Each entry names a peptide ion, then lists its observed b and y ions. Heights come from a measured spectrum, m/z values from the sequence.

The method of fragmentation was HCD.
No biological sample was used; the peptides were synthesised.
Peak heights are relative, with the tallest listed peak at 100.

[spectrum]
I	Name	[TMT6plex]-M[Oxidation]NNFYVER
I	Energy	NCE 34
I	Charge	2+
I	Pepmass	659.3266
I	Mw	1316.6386
175.119=100% (y1)
304.162=6% (y2)
377.206=6% (b1)
403.230=5% (y3)
491.249=2% (b2)
566.293=5% (y4)
605.291=7% (b3)
713.362=5% (y5)
752.360=10% (b4)
827.405=4% (y6)
915.423=7% (b5)
941.448=10% (y7)
1014.492=3% (b6)
1143.534=4% (b7)

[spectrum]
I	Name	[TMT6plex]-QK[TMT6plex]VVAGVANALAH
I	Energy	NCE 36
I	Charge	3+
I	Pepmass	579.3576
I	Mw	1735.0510
156.077=92% (y1)
227.114=33% (y2)
340.198=3% (y3)
358.247=3% (b2++)
407.781=8% (b3++)
457.315=10% (b4++)
492.834=9% (b5++)
521.345=24% (b6++)
570.879=39% (b7++)
606.397=50% (b8++)
663.419=100% (b9++)
689.922=2% (y12++)
698.937=78% (b10++)
715.487=1% (b2)
755.479=13% (b11++)
790.998=7% (b12++)
814.555=1% (b3)
913.624=2% (b4)
984.661=1% (b5)
1140.750=2% (b7)
1211.788=2% (b8)
1396.868=1% (b10)

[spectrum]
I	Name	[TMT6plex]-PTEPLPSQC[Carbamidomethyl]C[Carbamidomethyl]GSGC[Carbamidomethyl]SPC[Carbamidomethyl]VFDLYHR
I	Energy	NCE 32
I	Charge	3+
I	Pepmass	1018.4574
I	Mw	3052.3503
175.119=14% (y1)
312.178=14% (y2)
475.241=14% (y3)
557.313=27% (b3)
588.325=18% (y4)
603.790=18% (y9++)
647.306=9% (y10++)
654.366=5% (b4)
703.352=14% (y5)
767.450=100% (b5)
850.421=23% (y6)
949.489=9% (y7)
951.535=9% (b7)
1079.593=18% (b8)
1143.961=5% (y19++)
1206.572=27% (y9)
1239.624=5% (b9)
1293.604=9% (y10)
1510.657=5% (y12)

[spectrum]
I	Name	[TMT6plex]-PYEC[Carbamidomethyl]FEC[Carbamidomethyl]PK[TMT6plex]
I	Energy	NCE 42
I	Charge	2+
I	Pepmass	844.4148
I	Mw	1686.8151
327.223=4% (b1)
376.276=38% (y1)
473.328=100% (y2)
490.286=33% (b2)
619.329=44% (b3)
633.359=25% (y3)
762.402=9% (y4)
779.360=30% (b4)
909.470=5% (y5)
926.428=11% (b5)
1055.471=19% (b6)
1069.501=5% (y6)
1215.501=4% (b7)

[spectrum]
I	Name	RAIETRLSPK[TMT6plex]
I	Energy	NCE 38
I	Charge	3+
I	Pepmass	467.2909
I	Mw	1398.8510
237.168=25% (y2++)
341.230=14% (b3)
364.214=26% (b6++)
376.276=44% (y1)
415.276=4% (y5++)
464.272=8% (b8++)
465.800=93% (y6++)
470.272=61% (b4)
473.328=100% (y2)
530.322=6% (y7++)
560.361=26% (y3)
571.320=12% (b5)
586.864=23% (y8++)
622.382=99% (y9++)
673.445=20% (y4)

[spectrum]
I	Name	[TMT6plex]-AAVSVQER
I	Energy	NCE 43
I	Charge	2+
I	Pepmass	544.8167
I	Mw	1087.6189
175.119=100% (y1)
301.207=34% (b1)
304.162=9% (y2)
372.244=51% (b2)
432.220=6% (y3)
471.313=48% (b3)
531.289=7% (y4)
558.345=93% (b4)
618.321=15% (y5)
657.413=31% (b5)
717.389=11% (y6)
785.472=14% (b6)
788.426=20% (y7)

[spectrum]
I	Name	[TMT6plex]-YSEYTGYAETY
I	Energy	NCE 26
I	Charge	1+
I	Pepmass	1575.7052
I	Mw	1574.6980
393.234=14% (b1)
480.266=8% (b2)
609.308=34% (b3)
772.371=44% (b4)
873.419=58% (b5)
930.441=42% (b6)
967.404=2% (y8)
1093.504=90% (b7)
1164.541=73% (b8)
1183.479=2% (y10)
1293.584=100% (b9)
1394.631=62% (b10)

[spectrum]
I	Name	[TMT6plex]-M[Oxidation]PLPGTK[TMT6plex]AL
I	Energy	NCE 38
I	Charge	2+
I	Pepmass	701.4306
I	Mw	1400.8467
377.206=71% (b1)
408.263=22% (y6++)
464.805=1% (y7++)
474.258=4% (b2)
513.331=4% (y8++)
560.397=15% (y3)
587.342=15% (b3)
600.365=4% (b7++)
635.883=3% (b8++)
661.445=7% (y4)
718.466=8% (y5)
815.519=100% (y6)
928.603=6% (y7)
1025.656=51% (y8)

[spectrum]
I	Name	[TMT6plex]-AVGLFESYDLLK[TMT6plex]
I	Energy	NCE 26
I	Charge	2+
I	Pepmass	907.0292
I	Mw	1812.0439
301.207=67% (b1)
376.276=67% (y1)
400.276=67% (b2)
570.381=67% (b4)
602.444=100% (y3)
717.471=33% (y4)
846.492=33% (b6)
1211.615=33% (b9)

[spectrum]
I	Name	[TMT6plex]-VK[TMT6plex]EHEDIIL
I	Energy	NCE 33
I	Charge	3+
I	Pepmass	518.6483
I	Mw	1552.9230
132.102=6% (y1)
245.186=8% (y2)
408.273=6% (b3++)
476.803=8% (b4++)
541.324=6% (b5++)
598.837=100% (b6++)
655.379=28% (b7++)
711.922=3% (b8++)

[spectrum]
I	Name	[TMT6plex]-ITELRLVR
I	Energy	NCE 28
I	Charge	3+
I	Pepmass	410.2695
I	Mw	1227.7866
175.119=6% (y1)
274.187=2% (y2)
328.732=100% (y5++)
343.254=3% (b1)
387.271=5% (y3)
421.768=4% (b5++)
443.777=1% (y7++)
444.302=4% (b2)
478.311=2% (b6++)
527.845=5% (b7++)
573.345=23% (b3)